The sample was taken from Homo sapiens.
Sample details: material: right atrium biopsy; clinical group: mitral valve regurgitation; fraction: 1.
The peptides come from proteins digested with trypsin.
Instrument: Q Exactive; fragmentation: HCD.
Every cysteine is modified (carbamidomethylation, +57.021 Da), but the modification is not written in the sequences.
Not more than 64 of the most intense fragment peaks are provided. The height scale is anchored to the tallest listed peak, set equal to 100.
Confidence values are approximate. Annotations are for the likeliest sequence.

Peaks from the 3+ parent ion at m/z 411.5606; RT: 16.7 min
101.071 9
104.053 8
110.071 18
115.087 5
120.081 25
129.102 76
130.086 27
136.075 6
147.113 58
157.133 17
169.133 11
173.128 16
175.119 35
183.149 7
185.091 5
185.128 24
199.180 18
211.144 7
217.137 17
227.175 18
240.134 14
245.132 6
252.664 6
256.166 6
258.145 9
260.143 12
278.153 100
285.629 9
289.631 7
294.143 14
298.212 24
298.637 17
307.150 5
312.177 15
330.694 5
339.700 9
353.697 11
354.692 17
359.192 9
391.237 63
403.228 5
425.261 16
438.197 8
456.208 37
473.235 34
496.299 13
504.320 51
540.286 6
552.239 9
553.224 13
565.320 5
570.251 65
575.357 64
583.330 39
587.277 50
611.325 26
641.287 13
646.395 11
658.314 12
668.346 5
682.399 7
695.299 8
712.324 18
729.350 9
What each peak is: 104.053 immonium M, 129.102 y1-H2O, 130.086 y1-NH3, 147.113 y1, 157.133 internal-AI-CO, 185.128 internal-AI, 199.180 internal-II-CO, 217.137 internal-IM-CO, 227.175 internal-II, 240.134 b2-H2O, 245.132 internal-IM, 252.664 y4^2, 256.166 internal-AAI, 258.145 b2, 260.143 y2-H2O, 278.153 y2, 285.629 b5-NH3^2, 294.143 b5^2, 298.212 internal-AII, 359.192 b3, 391.237 y3, 456.208 b4-NH3, 473.235 b4, 504.320 y4, 570.251 b5-NH3, 575.357 y5, 587.277 b5, 641.287 b6-NH3, 646.395 y6, 658.314 b6, 712.324 b7-NH3, 729.350 b7
Proposed peptide: KETNNAAIIMK
Match probability: 99%
Chemical formula: C52H93N15O17S; Calculated mass: 1231.6595 Da; From protein: Glia maturation factor beta (GMFB, P60983); Taxon: Homo sapiens; Residues the ladder does not order: K1-E2